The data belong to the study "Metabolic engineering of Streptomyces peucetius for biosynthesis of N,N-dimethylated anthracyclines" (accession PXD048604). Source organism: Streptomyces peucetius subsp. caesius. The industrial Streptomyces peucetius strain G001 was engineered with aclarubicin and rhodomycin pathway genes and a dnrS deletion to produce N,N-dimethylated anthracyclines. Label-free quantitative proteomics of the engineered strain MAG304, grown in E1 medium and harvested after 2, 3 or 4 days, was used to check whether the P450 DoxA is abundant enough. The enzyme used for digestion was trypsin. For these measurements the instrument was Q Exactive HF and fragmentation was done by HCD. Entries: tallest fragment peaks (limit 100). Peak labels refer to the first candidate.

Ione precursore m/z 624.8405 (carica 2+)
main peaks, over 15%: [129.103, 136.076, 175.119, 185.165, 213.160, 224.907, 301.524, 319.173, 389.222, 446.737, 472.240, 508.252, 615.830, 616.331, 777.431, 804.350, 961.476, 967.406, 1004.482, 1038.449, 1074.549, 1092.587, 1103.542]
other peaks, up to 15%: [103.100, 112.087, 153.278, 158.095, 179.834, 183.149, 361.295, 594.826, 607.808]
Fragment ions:
- y1, 175.119
- y4, 508.252
- y6, 777.431
- y6++, 389.222
- y7++, 446.737
- b4, 472.240
- b9, 1074.549
- y1-NH3, 158.095
- y8-NH3, 1004.482
- y9-NH3, 1103.542
- prec-H2O++, 615.830
- prec-NH3++, 616.331
- imm R-NH3, 112.087
Best match: KVEDLRGFER - probable, 90%
Formula: C54H89N17O17; Precursor error: +3.4 ppm; Explained intensity: 47%; Backbone bonds with an ion: 4 of 9; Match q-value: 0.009; Taxon: Streptomyces peucetius; Stretches of unproven order: K1-E3, L5-R6, G7-E9